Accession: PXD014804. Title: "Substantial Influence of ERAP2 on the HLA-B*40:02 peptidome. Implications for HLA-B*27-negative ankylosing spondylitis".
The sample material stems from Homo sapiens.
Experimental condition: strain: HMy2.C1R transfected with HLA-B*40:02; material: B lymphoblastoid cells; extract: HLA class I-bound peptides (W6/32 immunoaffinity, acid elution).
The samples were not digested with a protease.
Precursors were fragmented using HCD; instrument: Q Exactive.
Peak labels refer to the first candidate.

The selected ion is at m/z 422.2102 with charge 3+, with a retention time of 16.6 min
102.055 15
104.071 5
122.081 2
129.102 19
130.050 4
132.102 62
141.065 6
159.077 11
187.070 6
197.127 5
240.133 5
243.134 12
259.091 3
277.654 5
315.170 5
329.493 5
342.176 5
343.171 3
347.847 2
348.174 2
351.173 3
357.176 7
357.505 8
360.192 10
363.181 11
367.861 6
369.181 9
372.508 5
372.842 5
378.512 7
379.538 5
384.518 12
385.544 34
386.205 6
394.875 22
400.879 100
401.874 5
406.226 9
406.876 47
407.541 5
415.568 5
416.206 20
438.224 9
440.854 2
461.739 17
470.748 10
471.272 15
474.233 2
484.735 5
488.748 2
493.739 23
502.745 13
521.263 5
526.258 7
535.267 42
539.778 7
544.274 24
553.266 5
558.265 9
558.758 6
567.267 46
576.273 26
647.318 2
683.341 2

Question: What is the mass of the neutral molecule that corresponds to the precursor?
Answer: Take the m/z, subtract 1.00728, multiply what remains by 3, and you get 1263.609 Da.

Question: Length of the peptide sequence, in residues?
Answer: It contains 10 residues.

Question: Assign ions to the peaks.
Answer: {"102.055": "immonium E", "132.102": "y1", "159.077": "a2", "187.070": "b2", "243.134": "y2-H2O", "343.171": "b3", "360.192": "y8+++", "400.879": "precursor-CH4SO+++", "416.206": "precursor-H2O+++", "438.224": "b7++", "461.739": "y7++", "471.272": "b4", "493.739": "b8-H2O++", "502.745": "b8++", "539.778": "y8++", "558.265": "b9-H2O++", "558.758": "b9-NH3++", "567.267": "b9++", "647.318": "y5"}

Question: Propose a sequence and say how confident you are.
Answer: GERKM[+15.9949]EKEEL
ID confidence: 99%